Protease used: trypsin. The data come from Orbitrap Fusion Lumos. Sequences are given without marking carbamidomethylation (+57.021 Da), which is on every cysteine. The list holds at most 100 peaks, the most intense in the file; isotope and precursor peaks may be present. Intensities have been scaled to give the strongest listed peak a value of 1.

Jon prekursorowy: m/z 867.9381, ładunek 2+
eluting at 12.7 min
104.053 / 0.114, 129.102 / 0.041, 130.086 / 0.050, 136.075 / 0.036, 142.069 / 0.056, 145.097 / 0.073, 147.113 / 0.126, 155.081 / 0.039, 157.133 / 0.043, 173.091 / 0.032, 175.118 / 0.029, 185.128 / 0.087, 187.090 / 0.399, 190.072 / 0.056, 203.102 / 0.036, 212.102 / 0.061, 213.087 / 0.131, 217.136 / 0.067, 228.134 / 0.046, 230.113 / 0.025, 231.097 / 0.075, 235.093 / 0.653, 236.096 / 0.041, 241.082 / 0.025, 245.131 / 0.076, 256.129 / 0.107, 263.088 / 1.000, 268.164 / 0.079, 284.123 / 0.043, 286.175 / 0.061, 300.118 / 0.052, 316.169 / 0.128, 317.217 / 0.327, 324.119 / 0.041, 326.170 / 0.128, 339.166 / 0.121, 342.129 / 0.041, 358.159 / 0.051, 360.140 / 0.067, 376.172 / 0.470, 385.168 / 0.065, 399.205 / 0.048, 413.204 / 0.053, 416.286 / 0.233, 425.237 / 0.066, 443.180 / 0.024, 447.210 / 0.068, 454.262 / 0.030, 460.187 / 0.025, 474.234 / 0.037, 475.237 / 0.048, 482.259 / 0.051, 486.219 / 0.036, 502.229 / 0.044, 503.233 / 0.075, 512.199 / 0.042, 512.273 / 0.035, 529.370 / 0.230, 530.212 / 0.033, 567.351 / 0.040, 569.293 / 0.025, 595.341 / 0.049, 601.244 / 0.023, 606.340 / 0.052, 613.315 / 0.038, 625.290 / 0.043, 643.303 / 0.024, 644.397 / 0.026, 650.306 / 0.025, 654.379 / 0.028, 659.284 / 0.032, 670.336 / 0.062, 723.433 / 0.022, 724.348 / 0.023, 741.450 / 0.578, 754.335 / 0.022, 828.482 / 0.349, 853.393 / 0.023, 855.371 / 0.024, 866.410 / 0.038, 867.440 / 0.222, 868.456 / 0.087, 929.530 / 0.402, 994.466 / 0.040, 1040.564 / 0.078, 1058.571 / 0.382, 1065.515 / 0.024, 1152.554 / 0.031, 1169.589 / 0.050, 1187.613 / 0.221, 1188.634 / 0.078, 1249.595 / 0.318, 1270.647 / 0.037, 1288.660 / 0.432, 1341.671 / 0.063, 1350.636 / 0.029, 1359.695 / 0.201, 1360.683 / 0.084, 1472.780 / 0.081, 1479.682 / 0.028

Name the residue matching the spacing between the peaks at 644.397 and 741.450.
The residue matching the gap of 97.053 is proline (P), residue mass 97.053.

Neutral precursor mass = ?
1733.862 Da = 2 × (m/z − 1.00728).

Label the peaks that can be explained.
104.053 -> M immonium; 129.102 -> y(1)-H2O; 130.086 -> y(1)-NH3; 145.097 -> internal-AT-CO; 147.113 -> y(1); 155.081 -> internal-AT-H2O; 157.133 -> internal-LA-CO; 173.091 -> internal-AT; 185.128 -> internal-LA; 203.102 -> internal-TE-CO; 213.087 -> internal-PD; 217.136 -> internal-ML-CO; 231.097 -> internal-TE; 235.093 -> a(2); 236.096 -> a(2) isotope; 245.131 -> internal-ML; 263.088 -> b(2); 268.164 -> internal-LAT-H2O; 286.175 -> internal-LAT; 300.118 -> internal-SPD; 316.169 -> internal-MLA; 317.217 -> y(3); 326.170 -> internal-PDL; 342.129 -> internal-TEE-H2O; 358.159 -> b(3)-H2O; 360.140 -> internal-TEE; 376.172 -> b(3); 413.204 -> internal-SPDL; 416.286 -> y(4); 425.237 -> internal-PDLV; 447.210 -> b(4); 482.259 -> internal-PDLVG; 529.370 -> y(5); 595.341 -> internal-PDLVGI; 644.397 -> y(6); 659.284 -> b(6)-H2O; 723.433 -> y(7)-H2O; 741.450 -> y(7); 828.482 -> y(8); 929.530 -> y(9); 1040.564 -> y(10)-H2O; 1058.571 -> y(10); 1187.613 -> y(11); 1270.647 -> y(12)-H2O; 1288.660 -> y(12); 1359.695 -> y(13); 1472.780 -> y(14)

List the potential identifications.
1) MMLATEETSPDLVGIK [99%]

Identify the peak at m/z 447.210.
The ion observed at m/z 447.210 is b(4). It represents the first 4 residues (MMLA), charge 1+.

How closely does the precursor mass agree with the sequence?
The computed m/z is 867.9363; the error is therefore +2.1 ppm.

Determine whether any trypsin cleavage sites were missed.
No missed sites.